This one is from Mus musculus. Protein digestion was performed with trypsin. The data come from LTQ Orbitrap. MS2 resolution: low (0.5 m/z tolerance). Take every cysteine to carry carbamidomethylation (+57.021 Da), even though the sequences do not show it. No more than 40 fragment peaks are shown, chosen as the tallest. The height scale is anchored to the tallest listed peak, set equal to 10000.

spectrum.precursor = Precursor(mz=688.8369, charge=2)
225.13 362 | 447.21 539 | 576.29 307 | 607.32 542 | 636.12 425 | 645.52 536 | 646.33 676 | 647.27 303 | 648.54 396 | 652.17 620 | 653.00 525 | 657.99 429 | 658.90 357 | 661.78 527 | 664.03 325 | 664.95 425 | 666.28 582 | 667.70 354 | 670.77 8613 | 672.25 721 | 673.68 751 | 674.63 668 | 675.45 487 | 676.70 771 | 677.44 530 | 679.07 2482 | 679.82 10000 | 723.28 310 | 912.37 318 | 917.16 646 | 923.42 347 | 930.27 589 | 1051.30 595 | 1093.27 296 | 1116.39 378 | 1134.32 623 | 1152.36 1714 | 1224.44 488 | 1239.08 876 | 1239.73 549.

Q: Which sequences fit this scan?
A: HSTQSLFEYMK(+6.02)
Certainty: 99%

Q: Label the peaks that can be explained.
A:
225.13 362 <b2> | 447.21 539 <y3> | 576.29 307 <y4> | 607.32 542 <none> | 636.12 425 <b6-H2O> | 645.52 536 <none> | 646.33 676 <none> | 647.27 303 <none> | 648.54 396 <none> | 652.17 620 <none> | 653.00 525 <none> | 657.99 429 <none> | 658.90 357 <none> | 661.78 527 <none> | 664.03 325 <none> | 664.95 425 <none> | 666.28 582 <none> | 667.70 354 <none> | 670.77 8613 <none> | 672.25 721 <none> | 673.68 751 <none> | 674.63 668 <none> | 675.45 487 <none> | 676.70 771 <none> | 677.44 530 <none> | 679.07 2482 <none> | 679.82 10000 <prec-H2O^2> | 723.28 310 <y5> | 912.37 318 <b8-H2O> | 917.16 646 <none> | 923.42 347 <y7> | 930.27 589 <b8> | 1051.30 595 <y8> | 1093.27 296 <b9> | 1116.39 378 <none> | 1134.32 623 <y9-H2O> | 1152.36 1714 <y9> | 1224.44 488 <b10> | 1239.08 876 <none> | 1239.73 549 <none>.